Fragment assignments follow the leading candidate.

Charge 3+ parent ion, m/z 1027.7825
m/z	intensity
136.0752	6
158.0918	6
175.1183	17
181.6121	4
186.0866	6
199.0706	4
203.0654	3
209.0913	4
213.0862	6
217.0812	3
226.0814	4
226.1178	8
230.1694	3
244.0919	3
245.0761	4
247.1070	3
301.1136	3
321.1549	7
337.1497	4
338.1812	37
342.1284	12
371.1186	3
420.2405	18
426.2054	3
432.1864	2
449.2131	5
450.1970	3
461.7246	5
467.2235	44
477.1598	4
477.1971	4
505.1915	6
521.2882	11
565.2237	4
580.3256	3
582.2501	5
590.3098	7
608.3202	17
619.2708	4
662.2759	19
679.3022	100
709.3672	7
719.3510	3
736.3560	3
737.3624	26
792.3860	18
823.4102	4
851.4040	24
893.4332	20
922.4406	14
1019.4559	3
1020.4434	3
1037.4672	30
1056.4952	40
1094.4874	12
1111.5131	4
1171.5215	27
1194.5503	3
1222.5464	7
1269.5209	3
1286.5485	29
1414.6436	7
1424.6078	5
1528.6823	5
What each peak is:
y1+ +R: 175.1183
y2+ +Y: 338.1812
y3+ +E: 467.2235
y4+ +D: 582.2501
y5+ +P: 679.3022
y6+ +I: 792.3860
y7+ +T: 893.4332
y8+ +Y: 1056.4952
y9+ +D: 1171.5215
y10+ +D: 1286.5485
b2+ +DT: 217.0812
y1-NH3+: 158.0918
y2-NH3+: 321.1549
y3-H2O+: 449.2131
y3-NH3+: 450.1970
y4-NH3+: 565.2237
y5-NH3+: 662.2759
y10-NH3+: 1269.5209
y22-NH3++: 1424.6078
b2-H2O+: 199.0706
NA internal: 186.0866
SD internal: 203.0654
PD internal: 213.0862
EN-H2O internal: 226.0814
EN internal: 244.0919
DE internal: 245.0761
NAD internal: 301.1136
PDE internal: 342.1284
PDEY internal: 505.1915
imm. Y: 136.0752
Sequences that fit:
1) DTSENADGQSDENK(tmtpro)DDYTIPDEYR, probability 90%
Mods: a TMTpro tag on K14
Calculated mass: 3080.3291 Da
Error: -1.1 ppm
Share of listed intensity explained: 63%
Cleavages seen: 11 of 23
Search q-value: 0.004
Protein match: Matrin-3 (MATR3, P43243)
Residues: 757-780
Measured neutral mass: 3080.326 Da
Order taken from the database: D1-T2, S3-K14

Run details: The origin of the sample is Homo sapiens. For digestion, trypsin was used. MS/MS on Orbitrap Eclipse, fragmentation by HCD.